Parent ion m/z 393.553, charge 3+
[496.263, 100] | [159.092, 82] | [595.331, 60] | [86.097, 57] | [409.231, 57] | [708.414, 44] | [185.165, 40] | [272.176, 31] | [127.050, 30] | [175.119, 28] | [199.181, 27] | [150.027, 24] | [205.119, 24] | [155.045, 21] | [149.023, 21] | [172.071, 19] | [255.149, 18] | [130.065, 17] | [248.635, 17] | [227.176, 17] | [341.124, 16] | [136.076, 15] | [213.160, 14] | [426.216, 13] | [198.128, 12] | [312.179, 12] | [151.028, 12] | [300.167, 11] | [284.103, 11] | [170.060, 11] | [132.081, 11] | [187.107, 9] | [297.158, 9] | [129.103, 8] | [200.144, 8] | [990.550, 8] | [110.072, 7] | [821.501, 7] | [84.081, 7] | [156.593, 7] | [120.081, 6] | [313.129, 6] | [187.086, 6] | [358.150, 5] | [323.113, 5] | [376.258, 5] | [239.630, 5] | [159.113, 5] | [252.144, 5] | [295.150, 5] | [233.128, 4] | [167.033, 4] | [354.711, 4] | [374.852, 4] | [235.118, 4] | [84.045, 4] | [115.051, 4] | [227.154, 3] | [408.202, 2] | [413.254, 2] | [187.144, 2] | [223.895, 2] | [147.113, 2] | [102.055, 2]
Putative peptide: GNWLLVSPHR, probability 0.99
Formula: C54H83N17O13 | Intensity explained: 67% | Cleavages seen: 8 of 9 | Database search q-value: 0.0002 | Residues the ladder does not order: G1-N2
Labelled peaks: 175.119 = y1; 312.179 = y2; 156.593 = y2++; 409.231 = y3; 205.119 = y3++; 496.263 = y4; 248.635 = y4++; 595.331 = y5; 708.414 = y6; 354.711 = y6++; 821.501 = y7; 172.071 = b2; 358.150 = b3; 295.150 = y2-NH3; 239.630 = y4-H2O++; 990.550 = y8-NH3; 155.045 = b2-NH3; 341.124 = b3-NH3; 159.113 = int VS-CO; 185.165 = int LV-CO; 187.107 = int VS; 199.181 = int LL-CO; 213.160 = int LV; 227.176 = int LL; 235.118 = int PH; 413.254 = int WLL; 86.097 = immonium L/I; 110.072 = immonium H; 159.092 = immonium W

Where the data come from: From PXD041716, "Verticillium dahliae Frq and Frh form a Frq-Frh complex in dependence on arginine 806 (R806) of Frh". The sample analysed here came from Verticillium dahliae JR2. Recorded for this sample: strain: JR2; material: mycelium; medium: simulated xylem medium; time: 2 days; extract: GFP pull-down eluate. Protein digestion was performed with trypsin. Which instrument? Q Exactive HF. Fragments with a clear isotope pattern were recalculated as singly charged ions.